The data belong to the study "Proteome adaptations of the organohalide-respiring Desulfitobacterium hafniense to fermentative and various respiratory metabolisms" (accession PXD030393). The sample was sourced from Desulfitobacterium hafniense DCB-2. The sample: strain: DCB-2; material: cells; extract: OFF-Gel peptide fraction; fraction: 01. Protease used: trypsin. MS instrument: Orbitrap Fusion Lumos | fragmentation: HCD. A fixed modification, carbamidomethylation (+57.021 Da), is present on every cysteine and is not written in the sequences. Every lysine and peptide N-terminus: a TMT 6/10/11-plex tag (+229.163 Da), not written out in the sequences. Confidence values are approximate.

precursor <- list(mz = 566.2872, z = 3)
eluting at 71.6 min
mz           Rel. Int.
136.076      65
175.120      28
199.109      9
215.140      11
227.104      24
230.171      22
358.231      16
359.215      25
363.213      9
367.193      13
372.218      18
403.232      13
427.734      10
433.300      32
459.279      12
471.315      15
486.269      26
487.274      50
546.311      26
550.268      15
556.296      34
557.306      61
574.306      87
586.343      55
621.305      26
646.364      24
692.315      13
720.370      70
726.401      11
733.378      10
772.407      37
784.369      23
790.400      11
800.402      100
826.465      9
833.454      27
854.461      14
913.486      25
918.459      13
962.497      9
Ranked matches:
#1 EQSPELYAM(ox)VER 0.99
Modified residues: oxidation on M9; Formula: C70[13C]4H118N17[15N]O25S; Matched intensity: 74%; Bond coverage: 9 of 11; Protein match: Protease HtpX homolog (htpX, B8G2E4); Residues whose order the peaks leave open: P4-E5, V10-E11
Assignments: 800.402 b5 | 574.306 b3 | 720.370 y6-CH4SO | 136.076 Imm-Y | 557.306 y5-CH4SO | 487.274 b2 | 772.407 a5 | 556.296 b3-H2O | 175.120 y1 | 833.454 y7-CH4SO | 621.305 y5 | 546.311 a3 | 486.269 y4-CH4SO | 359.215 b1 | 913.486 b6 | 227.104 int PE | 784.369 y6 | 230.171 tag ion | 550.268 y4 | 403.232 y3 | 459.279 a2 | 962.497 y8-CH4SO | 199.109 int PE-CO